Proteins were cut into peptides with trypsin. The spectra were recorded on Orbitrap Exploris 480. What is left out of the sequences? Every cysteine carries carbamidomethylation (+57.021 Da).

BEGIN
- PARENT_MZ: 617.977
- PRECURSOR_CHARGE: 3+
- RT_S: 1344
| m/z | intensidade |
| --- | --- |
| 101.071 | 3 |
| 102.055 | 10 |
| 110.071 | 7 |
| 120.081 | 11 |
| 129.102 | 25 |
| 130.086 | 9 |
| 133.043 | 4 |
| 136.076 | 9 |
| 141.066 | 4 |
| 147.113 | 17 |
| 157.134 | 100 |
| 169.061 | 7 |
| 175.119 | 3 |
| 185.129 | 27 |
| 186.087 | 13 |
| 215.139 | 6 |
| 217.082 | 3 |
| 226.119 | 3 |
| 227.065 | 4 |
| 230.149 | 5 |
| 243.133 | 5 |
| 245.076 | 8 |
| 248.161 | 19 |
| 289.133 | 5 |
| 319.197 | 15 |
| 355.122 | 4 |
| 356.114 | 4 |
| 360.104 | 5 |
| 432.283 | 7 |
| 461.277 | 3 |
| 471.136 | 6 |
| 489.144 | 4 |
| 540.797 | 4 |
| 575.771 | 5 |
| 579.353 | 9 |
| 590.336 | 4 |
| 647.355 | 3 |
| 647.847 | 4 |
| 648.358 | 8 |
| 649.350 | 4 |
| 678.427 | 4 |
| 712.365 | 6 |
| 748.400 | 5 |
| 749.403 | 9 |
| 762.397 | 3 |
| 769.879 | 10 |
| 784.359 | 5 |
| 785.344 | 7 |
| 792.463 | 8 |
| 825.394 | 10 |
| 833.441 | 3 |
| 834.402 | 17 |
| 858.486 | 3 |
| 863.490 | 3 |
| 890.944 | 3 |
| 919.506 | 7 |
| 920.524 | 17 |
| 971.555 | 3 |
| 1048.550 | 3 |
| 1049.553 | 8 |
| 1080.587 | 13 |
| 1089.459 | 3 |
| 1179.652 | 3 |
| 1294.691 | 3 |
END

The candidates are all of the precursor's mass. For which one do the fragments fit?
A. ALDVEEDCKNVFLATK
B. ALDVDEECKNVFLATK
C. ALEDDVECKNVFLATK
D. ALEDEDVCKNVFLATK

Pick D, ALEDEDVCKNVFLATK. b and y ions that find a matching peak: 12 for A, 12 for B, 14 for C and 18 for D.

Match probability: 99%
Identified fragments: imm E (102.055); imm F (120.081); y1-H2O (129.102); y1-NH3 (130.086); imm C(cam) (133.043); y1 (147.113); a2 (157.134); b2 (185.129); internal LE-CO (215.139); internal ED-CO (217.082); internal ED-H2O (227.065); y2-H2O (230.149); internal LE (243.133); internal ED (245.076); y2 (248.161); internal CK (289.133); y3 (319.197); internal DED (360.104); y4 (432.283); internal EDED (489.144); y9²⁺ (540.797); y5 (579.353); y10²⁺ (590.336); y11²⁺ (647.847); y6 (678.427); y12²⁺ (712.365); y13²⁺ (769.879); y7 (792.463); y14-H2O²⁺ (825.394); y14²⁺ (834.402); y15²⁺ (890.944); y9 (1080.587); y10 (1179.652); y11 (1294.691)